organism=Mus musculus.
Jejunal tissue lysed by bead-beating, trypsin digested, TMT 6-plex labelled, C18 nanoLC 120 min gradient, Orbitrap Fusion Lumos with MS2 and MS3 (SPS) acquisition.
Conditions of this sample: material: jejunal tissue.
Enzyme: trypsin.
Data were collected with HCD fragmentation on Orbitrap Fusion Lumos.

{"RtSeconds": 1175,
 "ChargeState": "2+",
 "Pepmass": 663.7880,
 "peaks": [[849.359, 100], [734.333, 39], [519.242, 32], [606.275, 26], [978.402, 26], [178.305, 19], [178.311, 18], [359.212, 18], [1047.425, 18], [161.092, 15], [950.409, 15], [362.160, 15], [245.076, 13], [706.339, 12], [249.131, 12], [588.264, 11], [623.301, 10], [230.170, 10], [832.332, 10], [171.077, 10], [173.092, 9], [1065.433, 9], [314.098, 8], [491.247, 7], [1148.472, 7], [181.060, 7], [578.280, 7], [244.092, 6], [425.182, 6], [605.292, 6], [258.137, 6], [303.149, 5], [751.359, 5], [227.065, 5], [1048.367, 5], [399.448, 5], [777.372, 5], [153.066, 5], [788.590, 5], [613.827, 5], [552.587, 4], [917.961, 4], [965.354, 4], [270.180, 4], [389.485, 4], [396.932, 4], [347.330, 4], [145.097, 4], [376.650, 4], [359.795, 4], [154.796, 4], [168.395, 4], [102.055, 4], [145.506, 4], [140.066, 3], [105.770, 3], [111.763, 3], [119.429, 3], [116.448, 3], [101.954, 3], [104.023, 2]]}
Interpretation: [+229.1629]-EC[+57.0215]SQDESTAA
Probability correct: 99%
Calculated monoisotopic mass: 1325.5608 Da | Error: +0.5 ppm | Explained intensity: 64% | Bonds covered: 8 of 9 | Neutral mass: 1325.561 Da | Peptide ends: one end was not made by the enzyme | Order not fixed by the main ion series: none
Peak assignments:
102.055: immonium E
145.097: int TA-CO
161.092: y2
173.092: int TA
227.065: int DE-H2O
230.170: intact tag
244.092: int QD
245.076: int DE
359.212: b1
491.247: a2
519.242: b2
578.280: a3
588.264: b3-H2O
606.275: b3
706.339: a4
734.333: b4
832.332: b5-NH3
849.359: b5
950.409: a6
978.402: b6
1047.425: b7-H2O
1065.433: b7
1148.472: b8-H2O